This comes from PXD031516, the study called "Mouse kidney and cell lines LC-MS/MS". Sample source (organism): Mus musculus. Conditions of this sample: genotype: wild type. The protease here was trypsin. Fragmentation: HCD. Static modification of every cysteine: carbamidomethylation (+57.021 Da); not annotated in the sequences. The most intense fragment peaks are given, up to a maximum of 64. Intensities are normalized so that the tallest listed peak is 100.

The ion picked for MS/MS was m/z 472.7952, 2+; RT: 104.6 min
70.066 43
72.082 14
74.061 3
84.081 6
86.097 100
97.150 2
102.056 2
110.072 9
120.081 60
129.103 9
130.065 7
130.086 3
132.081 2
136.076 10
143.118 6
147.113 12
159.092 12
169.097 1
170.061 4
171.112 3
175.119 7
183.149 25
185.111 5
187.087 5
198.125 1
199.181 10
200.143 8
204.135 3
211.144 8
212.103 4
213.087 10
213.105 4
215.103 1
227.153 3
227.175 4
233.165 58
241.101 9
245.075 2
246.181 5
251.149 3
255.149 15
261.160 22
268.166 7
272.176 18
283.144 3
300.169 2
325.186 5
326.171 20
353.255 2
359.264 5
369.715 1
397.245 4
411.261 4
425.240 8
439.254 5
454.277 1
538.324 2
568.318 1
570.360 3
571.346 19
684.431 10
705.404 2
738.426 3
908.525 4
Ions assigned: {"y1 +K": 147.113, "y2 +V": 246.181, "y3 +I": 359.264, "y5 +PD": 571.346, "y6 +I": 684.431, "b2 +FI": 261.160, "y1-18": 129.103, "y1-17": 130.086, "b5-18": 568.318, "a2": 233.165, "int. IP-28": 183.149, "int. II-28": 199.181, "int. IP": 211.144, "int. PD": 213.087, "int. II": 227.175, "int. IPD": 326.171, "int. PDIV": 425.240, "int. IIPD": 439.254, "immonium P": 70.066, "immonium V": 72.082, "immonium K-17": 84.081, "immonium L/I": 86.097, "immonium F": 120.081}
Candidate: FIIPDIVK, near certain, 98%
PTMs: none; Formula: C47H77N9O11; Calculated mass: 943.5743 Da; Precursor mass error: +1.7 ppm; Cleavages seen: 5 of 7; Protein match: L-lactate dehydrogenase (Ldha, Q3TCI7); Precursor neutral mass: 943.576 Da; Residues whose order the peaks leave open: F1-I2, P4-D5